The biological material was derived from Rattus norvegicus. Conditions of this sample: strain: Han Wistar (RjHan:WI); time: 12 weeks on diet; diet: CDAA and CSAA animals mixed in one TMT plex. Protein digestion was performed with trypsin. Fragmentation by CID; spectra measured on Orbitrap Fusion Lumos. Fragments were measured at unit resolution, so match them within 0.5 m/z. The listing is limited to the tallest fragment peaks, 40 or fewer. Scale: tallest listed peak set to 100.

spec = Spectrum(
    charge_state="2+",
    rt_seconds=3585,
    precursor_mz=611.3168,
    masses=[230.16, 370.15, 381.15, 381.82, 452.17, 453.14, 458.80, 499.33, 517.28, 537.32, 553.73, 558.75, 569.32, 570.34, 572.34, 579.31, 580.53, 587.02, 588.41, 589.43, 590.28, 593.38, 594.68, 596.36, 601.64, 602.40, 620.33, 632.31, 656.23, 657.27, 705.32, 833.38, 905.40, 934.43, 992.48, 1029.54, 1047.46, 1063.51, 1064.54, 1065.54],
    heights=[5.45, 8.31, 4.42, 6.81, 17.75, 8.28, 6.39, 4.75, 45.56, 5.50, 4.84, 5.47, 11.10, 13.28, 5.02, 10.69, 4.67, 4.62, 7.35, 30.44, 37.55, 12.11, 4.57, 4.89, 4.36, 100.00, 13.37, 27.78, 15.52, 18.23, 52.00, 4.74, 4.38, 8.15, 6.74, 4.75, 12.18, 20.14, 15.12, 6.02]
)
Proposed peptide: (tmt)-SASDDQTIR 99%
Mods: a TMT 6/10/11-plex tag on the N-terminus
Formula: C46[13C]4H85N14[15N]O20
Precursor mass error: -0.8 ppm
Intensity explained: 54%
Protein: Coatomer subunit alpha (Copa, G3V6T1)
Neutral mass: 1220.619 Da
Annotation: 517.28: y4, 632.31: y5, 905.40: y8, 590.28: b4, 705.32: b5, 833.38: b6, 934.43: b7, 1047.46: b8, 499.33: y4-H2O, 370.15: b2-H2O, 572.34: b4-H2O, 1029.54: b8-H2O, 602.40: parent-H2O 2+